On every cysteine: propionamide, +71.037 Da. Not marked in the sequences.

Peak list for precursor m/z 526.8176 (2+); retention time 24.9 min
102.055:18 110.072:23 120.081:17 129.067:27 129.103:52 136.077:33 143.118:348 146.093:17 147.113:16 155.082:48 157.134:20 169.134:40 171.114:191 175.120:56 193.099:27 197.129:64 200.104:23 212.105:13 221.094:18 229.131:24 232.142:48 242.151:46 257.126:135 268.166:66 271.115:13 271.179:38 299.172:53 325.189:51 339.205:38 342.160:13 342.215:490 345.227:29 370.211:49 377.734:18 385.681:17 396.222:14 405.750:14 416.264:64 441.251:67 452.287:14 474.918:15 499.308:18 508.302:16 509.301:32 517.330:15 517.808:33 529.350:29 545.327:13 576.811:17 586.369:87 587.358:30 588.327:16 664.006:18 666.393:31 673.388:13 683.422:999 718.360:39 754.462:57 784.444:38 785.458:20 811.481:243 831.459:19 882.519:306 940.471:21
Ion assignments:
| m/z | ion |
|---|---|
| 175.120 | y1 +R |
| 232.142 | y2 +G |
| 345.227 | y3 +I |
| 416.264 | y4 +A |
| 529.350 | y5 +I |
| 586.369 | y6 +G |
| 683.422 | y7 +P |
| 342.215 | y7^2+ |
| 754.462 | y8 +A |
| 377.734 | y8^2+ |
| 811.481 | y9 +G |
| 882.519 | y10 +A |
| 171.114 | b2 +GI |
| 242.151 | b3 +A |
| 299.172 | b4 +G |
| 370.211 | b5 +A |
| 666.393 | y7-NH3 |
| 143.118 | a2 |
| 271.179 | a4 |
| 517.808 | precursor-H2O^2+ |
| 129.067 | int AG |
| 155.082 | int PG |
| 200.104 | int AGA |
| 268.166 | int PGI |
| 339.205 | int APGI |
| 452.287 | int PGIAI |
Possible peptides:
1) GIAGAPGIAIGR	99%
Mods: none; Error: +6.5 ppm; Explained intensity: 77%; Cleavages seen: 10 of 11; Neutral mass: 1051.621 Da

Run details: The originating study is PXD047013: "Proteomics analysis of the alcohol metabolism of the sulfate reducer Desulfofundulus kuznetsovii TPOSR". This one is from Desulfofundulus sp. TPOSR. Recorded for this sample: strain: TPOSR (DSM 110707); genome: GCF_011393055.1; material: cells; treatment: lactate (20 mM) as electron donor; time: mid-exponential phase. Digested with trypsin. The spectra come from Orbitrap Exploris 480, and fragmentation was by HCD.